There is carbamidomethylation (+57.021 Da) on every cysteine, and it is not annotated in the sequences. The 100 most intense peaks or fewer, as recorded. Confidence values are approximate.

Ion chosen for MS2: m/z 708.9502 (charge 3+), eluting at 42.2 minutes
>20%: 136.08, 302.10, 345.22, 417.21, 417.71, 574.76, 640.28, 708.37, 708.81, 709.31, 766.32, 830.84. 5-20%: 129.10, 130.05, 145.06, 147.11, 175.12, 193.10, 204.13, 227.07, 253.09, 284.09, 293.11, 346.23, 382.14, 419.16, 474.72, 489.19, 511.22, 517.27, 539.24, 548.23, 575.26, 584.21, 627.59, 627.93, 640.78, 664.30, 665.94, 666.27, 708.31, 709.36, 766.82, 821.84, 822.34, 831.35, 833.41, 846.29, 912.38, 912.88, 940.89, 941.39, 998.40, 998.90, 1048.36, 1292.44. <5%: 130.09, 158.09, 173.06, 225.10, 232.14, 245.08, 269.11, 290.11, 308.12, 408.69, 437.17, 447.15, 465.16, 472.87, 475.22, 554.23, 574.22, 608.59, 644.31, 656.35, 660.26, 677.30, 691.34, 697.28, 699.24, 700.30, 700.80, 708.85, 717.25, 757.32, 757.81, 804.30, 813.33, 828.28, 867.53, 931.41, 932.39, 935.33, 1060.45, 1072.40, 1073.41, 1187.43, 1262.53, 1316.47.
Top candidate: (+43.01)-SNGYEDHMAEDCRGDIGR
Match confidence: very high, 99%
Mods: carbamylation on the N-terminus; Chemical formula: C82H125N29O34S2; Backbone bonds with an ion: 13 of 17; Organism: Homo sapiens
Interpreted peaks:
* 136.08 = imm. Y
* 145.06 = internal-GD-CO
* 158.09 = y_1-NH3
* 173.06 = internal-GD
* 175.12 = y_1
* 225.10 = internal-DH-CO
* 227.07 = internal-ED-H2O
* 232.14 = y_2
* 245.08 = internal-ED
* 253.09 = internal-DH
* 269.11 = internal-HM
* 293.11 = internal-YE
* 345.22 = y_3
* 346.23 = y_3 M+1
* 382.14 = internal-EDH
* 408.69 = y_7-NH3²⁺
* 417.21 = y_7²⁺
* 417.71 = y_7²⁺ M+1
* 465.16 = internal-GYED
* 474.72 = y_8²⁺
* 475.22 = y_8²⁺ M+1
* 489.19 = internal-DCRG
* 517.27 = y_5
* 539.24 = y_9²⁺
* 574.76 = y_10²⁺
* 575.26 = y_10²⁺ M+1
* 608.59 = y_15³⁺
* 627.59 = y_16³⁺
* 627.93 = y_16³⁺ M+1
* 640.28 = y_11²⁺
* 640.78 = y_11²⁺ M+1
* 656.35 = y_6-NH3
* 700.30 = y_12-NH3²⁺
* 700.80 = y_12-NH3²⁺ M+1
* 757.32 = y_13-H2O²⁺
* 757.81 = y_13-NH3²⁺
* 766.32 = y_13²⁺
* 766.82 = y_13²⁺ M+1
* 821.84 = y_14-H2O²⁺
* 822.34 = y_14-H2O²⁺ M+1
* 830.84 = y_14²⁺
* 831.35 = y_14²⁺ M+1
* 833.41 = y_7
* 912.38 = y_15²⁺
* 912.88 = y_15²⁺ M+1
* 931.41 = y_8-NH3
* 940.89 = y_16²⁺
* 941.39 = y_16²⁺ M+1
* 1060.45 = y_9-NH3
* 1262.53 = y_11-NH3

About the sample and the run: The sample comes from Homo sapiens. Sample details: clinical group: histologically normal; time: fetal; material: heart; extract: basic reversed-phase peptide fractionation; method: basic reversed-phase fractionation, LTQ Orbitrap Elite; fraction: 15. Protein cleavage by trypsin. Fragmentation type: HCD.